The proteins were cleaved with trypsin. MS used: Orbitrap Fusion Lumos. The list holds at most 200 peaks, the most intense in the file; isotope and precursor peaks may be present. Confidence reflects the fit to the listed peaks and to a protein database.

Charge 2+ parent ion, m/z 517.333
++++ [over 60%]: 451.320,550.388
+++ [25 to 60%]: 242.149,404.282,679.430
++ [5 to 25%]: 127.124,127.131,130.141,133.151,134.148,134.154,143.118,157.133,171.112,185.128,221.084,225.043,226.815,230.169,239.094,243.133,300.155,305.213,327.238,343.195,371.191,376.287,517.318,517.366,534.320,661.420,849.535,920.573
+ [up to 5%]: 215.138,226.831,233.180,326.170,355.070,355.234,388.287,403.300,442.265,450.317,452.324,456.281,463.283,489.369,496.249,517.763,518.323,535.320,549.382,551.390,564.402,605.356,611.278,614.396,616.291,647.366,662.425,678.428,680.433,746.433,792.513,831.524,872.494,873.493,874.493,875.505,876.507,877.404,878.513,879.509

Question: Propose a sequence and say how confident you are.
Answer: IAGLEVK[TMTpro]
Certainty: confident

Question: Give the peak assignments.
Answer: y1 = 451.320 | y2 = 550.388 | y3 = 679.430 | y4 = 792.513 | y5 = 849.535 | y6 = 920.573 | b2 = 185.128 | b3 = 242.149 | b4 = 355.234 | y3-H2O = 661.420 | y5-H2O = 831.524 | a2 = 157.133 | a4 = 327.238 | GL-CO internal = 143.118 | GL internal = 171.112 | LE-CO internal = 215.138 | LE internal = 243.133 | GLE internal = 300.155 | AGLE internal = 371.191 | cleaved tag = 305.213 | reporter = 127.124 | reporter = 127.131 | reporter = 130.141 | reporter = 133.151 | reporter = 134.148 | reporter = 134.154 | y1 isotope = 452.324 | y2 isotope = 551.390 | y3-H2O isotope = 662.425 | y3 isotope = 680.433

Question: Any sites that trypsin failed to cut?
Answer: No missed sites.

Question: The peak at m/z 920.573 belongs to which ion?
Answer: m/z 920.573 is y6: the last 6 residues (AGLEVK), charge 1+.

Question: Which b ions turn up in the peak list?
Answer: b2, b3 and b4.

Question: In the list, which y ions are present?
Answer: y1, y2, y3, y4, y5 and y6.